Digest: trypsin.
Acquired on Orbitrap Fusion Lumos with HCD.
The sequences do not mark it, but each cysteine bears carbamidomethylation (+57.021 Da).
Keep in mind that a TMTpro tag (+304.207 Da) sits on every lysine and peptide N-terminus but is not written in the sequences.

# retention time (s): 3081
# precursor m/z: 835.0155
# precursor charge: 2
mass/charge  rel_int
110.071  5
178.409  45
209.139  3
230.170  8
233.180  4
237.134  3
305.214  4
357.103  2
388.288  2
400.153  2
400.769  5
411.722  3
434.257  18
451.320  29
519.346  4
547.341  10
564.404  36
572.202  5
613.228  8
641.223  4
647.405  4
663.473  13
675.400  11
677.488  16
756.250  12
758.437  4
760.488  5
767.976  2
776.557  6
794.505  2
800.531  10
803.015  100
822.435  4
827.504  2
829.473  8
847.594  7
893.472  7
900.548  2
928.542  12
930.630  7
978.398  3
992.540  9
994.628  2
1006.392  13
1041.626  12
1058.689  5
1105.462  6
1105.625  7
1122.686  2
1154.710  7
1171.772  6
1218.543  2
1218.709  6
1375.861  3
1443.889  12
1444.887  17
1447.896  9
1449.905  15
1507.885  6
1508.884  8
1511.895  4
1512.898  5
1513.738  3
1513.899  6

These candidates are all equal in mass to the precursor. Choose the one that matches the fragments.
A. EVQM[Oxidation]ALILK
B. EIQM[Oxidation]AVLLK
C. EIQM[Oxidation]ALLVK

B, that is, EIQM[Oxidation]AVLLK.

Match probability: 0.99
Labelled peaks: 803.015 -> precursor-64^2 | 564.404 -> y2 | 451.320 -> y1 | 434.257 -> b1 | 677.488 -> y3 | 928.542 -> b6-64 | 1041.626 -> b7-64 | 675.400 -> b3 | 547.341 -> b2 | 992.540 -> b6 | 829.473 -> b5-64 | 1105.625 -> b7 | 893.472 -> b5 | 847.594 -> y5 | 930.630 -> y6-64 | 1154.710 -> b8-64 | 1171.772 -> y8-64 | 776.557 -> y4 | 1218.709 -> b8 | 1058.689 -> y7-64 | 519.346 -> a2 | 758.437 -> b4-64 | 305.214 -> tag ion | 647.405 -> a3 | 822.435 -> b4 | 1122.686 -> y7 | 994.628 -> y6